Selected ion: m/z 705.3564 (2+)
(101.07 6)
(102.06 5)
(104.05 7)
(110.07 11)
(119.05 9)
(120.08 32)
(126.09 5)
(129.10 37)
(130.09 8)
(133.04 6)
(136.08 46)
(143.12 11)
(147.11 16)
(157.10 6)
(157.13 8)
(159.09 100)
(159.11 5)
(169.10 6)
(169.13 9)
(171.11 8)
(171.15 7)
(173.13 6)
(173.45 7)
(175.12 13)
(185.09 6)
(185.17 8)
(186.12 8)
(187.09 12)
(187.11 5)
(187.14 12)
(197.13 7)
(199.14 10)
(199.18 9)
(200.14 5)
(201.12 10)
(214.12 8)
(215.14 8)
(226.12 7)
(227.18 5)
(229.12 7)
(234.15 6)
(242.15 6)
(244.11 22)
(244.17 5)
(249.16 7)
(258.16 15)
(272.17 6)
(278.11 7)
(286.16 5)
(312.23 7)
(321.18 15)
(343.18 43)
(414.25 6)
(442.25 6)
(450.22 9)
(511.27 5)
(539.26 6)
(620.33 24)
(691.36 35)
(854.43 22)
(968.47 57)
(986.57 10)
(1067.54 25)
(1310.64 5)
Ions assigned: 147.11 (y1+); 234.15 (y2+); 321.18 (y3+); 450.22 (y4+); 620.33 (y6+); 691.36 (y7+); 854.43 (y8+); 968.47 (y9+); 1067.54 (y10+); 1310.64 (y12+); 157.10 (b2+); 343.18 (b3+); 442.25 (b4+); 130.09 (y1-NH3+); 539.26 (b5-NH3+); 129.10 (a2+); 414.25 (a4+); 143.12 (int GL-CO); 171.11 (int GL); 186.12 (int VN-CO); 214.12 (int VN); 242.15 (int AGL); 244.11 (int GW); 258.16 (int WV-CO); 278.11 (int NY); 286.16 (int WV); 102.06 (imm E); 136.08 (imm Y); 159.09 (imm W)
Proposed peptide: VGWVNYAGLESSK, probability 99%
Mods: none; Elemental formula: C64H96N16O20; Calculated mass: 1408.6987 Da; Error: -0.3 ppm; Share of listed intensity explained: 66%; Cleavages seen: 11 of 12; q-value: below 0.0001; Neutral mass: 1408.698 Da; Order not shown by the fragments: G8-L9

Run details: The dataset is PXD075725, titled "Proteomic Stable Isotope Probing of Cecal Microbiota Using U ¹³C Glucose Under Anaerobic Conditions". Digestion was done with trypsin. The spectra come from Orbitrap Fusion Lumos, and fragmentation was by HCD.